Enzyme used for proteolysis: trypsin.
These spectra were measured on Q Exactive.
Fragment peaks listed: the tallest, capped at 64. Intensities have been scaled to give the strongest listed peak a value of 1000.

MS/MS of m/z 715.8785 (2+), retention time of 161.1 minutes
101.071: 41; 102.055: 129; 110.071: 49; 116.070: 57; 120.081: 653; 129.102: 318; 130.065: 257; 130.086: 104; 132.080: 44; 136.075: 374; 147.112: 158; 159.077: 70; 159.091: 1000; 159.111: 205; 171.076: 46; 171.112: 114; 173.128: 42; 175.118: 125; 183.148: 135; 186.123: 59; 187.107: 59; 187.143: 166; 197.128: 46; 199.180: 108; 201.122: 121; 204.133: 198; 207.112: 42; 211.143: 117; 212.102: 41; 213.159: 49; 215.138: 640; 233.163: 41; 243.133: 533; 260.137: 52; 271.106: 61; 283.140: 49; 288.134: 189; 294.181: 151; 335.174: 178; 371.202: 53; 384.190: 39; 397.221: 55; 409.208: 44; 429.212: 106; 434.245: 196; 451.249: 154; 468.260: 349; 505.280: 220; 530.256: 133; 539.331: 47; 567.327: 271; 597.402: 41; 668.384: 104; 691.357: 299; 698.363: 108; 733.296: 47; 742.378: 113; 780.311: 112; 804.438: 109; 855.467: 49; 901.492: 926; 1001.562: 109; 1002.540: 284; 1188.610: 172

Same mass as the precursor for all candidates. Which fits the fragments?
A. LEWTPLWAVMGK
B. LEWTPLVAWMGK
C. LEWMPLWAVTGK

Final answer: A, LEWTPLWAVMGK. Matching the b and y ions to the spectrum gives 14 for A, 12 for B and 6 for C.

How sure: confident, 99%
Matched peaks: 147.11 is y1, 204.13 is y2, 335.17 is y3, 434.25 is y4, 505.28 is y5, 691.36 is y6, 804.44 is y7, 901.49 is y8, 451.25 is y8^2, 1002.54 is y9, 1188.61 is y10, 243.13 is b2, 429.21 is b3, 530.26 is b4, 129.10 is y1-18, 130.09 is y1-17, 186.12 is y2-18, 187.11 is y2-17, 215.14 is a2, 171.11 is internal AV, 183.15 is internal PL-28, 211.14 is internal PL, 260.14 is internal WT-28, 288.13 is internal WT, 397.22 is internal PLW, 468.26 is internal PLWA, 567.33 is internal PLWAV, 698.36 is internal PLWAVM, 102.06 is immonium E, 159.09 is immonium W